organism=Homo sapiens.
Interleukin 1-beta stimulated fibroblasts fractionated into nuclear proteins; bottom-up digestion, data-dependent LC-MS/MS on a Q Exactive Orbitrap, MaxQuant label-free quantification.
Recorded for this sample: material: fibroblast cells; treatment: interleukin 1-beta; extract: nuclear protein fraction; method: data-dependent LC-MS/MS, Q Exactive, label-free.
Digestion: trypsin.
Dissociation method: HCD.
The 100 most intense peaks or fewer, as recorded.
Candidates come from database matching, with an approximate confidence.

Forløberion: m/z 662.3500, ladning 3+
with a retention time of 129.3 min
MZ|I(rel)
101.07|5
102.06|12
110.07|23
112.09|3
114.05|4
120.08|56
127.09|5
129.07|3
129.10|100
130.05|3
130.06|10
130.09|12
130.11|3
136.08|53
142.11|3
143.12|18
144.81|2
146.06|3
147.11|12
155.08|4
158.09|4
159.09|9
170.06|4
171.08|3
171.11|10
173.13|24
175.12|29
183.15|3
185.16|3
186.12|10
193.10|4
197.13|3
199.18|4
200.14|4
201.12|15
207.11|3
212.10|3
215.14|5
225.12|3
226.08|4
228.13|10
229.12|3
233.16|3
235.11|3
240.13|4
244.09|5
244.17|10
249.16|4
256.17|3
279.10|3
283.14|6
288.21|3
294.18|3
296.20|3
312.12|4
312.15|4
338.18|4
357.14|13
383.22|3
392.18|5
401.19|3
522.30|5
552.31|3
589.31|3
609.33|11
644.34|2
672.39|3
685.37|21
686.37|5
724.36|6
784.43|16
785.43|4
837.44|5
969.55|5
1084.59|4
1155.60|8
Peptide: KYDIYFADGKVYALYR - very likely
Modifications: none; Formula: C96H137N21O25; Calculated mass: 1984.0094 Da; Mass error: +9.4 ppm; Protein match: E3 ubiquitin-protein ligase ZNF598 (ZNF598, Q86UK7); Order not shown by the fragments: K1-F6, G9-K10, A13-L14
Assigned peaks: 120.08 immonium F, 136.08 immonium Y, 175.12 y1, 685.37 y5, 784.43 y6, 1155.60 y10, 686.37 y5 isotope, 522.30 y4, 969.55 y8, 244.09 internal ADG, 392.18 internal YDI, 158.09 y1-NH3, 1084.59 y9, 338.18 y2, 785.43 y6 isotope, 112.09 immonium R-NH3